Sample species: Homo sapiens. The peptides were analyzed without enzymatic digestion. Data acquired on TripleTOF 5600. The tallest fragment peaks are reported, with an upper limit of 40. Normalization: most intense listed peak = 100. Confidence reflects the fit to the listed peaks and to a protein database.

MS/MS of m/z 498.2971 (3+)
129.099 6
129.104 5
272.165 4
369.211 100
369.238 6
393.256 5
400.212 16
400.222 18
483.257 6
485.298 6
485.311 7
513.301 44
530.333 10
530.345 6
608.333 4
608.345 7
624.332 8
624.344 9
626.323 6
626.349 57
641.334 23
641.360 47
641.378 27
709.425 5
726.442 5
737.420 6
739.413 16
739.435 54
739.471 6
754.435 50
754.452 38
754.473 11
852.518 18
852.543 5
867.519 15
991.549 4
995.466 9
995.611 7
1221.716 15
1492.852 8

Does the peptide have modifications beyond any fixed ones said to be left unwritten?
None to report.

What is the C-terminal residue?
Glycine (G).

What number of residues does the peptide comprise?
14 amino acid residues.

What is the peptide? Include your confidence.
KGDVIQIIEKPPVG (prob. 99%)

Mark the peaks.
272.17  y3+
369.21  y4+
626.35  y6+
739.44  y7+
852.52  y8+
400.22  b4+
513.30  b5+
641.36  b6+
754.45  b7+
867.52  b8+
1221.72  b11+
709.43  b13++
608.35  y6-H2O+
624.33  b6-NH3+
737.42  b7-NH3+
485.31  a5+
726.44  a7+
1492.85  precursor+

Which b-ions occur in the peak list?
b4, b5, b6, b7, b8, b11 and b13.

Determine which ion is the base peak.
The peak at m/z 369.211 is y4+: the last 4 residues (PPVG), charge 1+.

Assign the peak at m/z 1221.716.
The ion observed at m/z 1221.716 is b11+. It represents the first 11 residues (KGDVIQIIEKP), charge 1+.

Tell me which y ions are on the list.
y3, y4, y6, y7 and y8.